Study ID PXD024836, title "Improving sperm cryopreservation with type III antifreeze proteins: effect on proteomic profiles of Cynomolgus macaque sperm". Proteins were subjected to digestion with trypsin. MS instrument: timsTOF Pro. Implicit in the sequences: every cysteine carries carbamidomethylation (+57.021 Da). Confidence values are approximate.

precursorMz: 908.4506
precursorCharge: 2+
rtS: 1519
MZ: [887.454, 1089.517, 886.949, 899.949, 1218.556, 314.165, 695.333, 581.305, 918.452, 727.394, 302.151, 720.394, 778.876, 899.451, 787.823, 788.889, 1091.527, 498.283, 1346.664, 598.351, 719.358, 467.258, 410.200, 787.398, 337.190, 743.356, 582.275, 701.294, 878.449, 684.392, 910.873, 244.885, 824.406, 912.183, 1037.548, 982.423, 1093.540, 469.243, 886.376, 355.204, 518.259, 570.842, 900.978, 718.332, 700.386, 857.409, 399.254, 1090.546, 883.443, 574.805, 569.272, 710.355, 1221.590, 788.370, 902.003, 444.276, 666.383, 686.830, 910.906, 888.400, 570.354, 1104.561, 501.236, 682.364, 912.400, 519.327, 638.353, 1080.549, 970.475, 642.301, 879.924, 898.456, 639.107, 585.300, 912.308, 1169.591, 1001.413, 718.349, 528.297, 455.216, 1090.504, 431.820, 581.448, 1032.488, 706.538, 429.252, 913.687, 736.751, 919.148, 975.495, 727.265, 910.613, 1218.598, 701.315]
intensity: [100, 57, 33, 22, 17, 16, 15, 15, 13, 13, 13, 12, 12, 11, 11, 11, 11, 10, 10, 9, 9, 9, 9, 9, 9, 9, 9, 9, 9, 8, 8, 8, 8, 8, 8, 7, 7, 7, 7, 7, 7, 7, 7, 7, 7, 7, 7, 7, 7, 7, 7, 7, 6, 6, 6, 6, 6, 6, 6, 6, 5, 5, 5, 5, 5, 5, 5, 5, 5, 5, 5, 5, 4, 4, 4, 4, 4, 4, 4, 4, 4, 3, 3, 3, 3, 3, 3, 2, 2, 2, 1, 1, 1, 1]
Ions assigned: -
Ranking: unknown
Neutral mass: 1814.887 Da